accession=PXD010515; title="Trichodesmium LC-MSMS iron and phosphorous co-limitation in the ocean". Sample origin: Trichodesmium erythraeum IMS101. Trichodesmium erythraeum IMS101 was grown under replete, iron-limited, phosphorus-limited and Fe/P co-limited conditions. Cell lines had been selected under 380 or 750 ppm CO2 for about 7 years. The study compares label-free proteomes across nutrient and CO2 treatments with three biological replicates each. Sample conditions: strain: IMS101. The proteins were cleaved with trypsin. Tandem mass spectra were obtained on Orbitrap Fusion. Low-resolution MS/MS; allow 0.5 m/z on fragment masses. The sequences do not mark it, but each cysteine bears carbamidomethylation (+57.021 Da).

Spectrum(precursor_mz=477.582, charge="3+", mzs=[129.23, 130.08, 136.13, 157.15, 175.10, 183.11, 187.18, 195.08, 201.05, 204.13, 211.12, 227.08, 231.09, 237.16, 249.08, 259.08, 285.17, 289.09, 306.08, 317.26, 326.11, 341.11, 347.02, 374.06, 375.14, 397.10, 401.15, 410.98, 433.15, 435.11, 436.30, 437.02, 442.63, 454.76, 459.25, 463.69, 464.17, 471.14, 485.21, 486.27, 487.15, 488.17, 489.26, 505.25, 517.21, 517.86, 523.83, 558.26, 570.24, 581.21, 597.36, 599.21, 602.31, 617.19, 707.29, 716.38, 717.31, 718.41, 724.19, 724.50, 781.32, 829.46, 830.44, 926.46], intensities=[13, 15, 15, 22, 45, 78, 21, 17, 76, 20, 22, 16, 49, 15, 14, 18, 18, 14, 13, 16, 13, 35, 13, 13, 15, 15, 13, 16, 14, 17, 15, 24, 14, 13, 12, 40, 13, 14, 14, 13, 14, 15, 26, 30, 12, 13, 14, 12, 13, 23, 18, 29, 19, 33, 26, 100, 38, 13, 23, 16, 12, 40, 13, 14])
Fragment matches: y2+ +GK 204.13, y3+ +H 341.11, y4+ +F 488.17, y5+ +E 617.19, y6+ +V 716.38, y7+ +I 829.46, y8+ +P 926.46, y8++ 463.69, b4+ 505.25, b5+ +P 602.31, y1-NH3+ 130.08, b2-H2O+ 259.08, a2+ 249.08, y6+ 13C 717.31, y7+ 13C 830.44
Possible identities:
  EFDLPIVEFHGK (confidence 99%)
Mods: none
Formula: C68H99N15O19
Monoisotopic mass: 1429.7242 Da
Intensity explained: 31%
Backbone bonds with an ion: 7 of 11
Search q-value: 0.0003
Source protein: DUF362 domain-containing protein (Tery_4384, Q10WK1)
Protein positions: 104-115
Protein's organism: Trichodesmium erythraeum
Measured neutral mass: 1429.724 Da
Order not shown by the fragments: E1-L4, G11-K12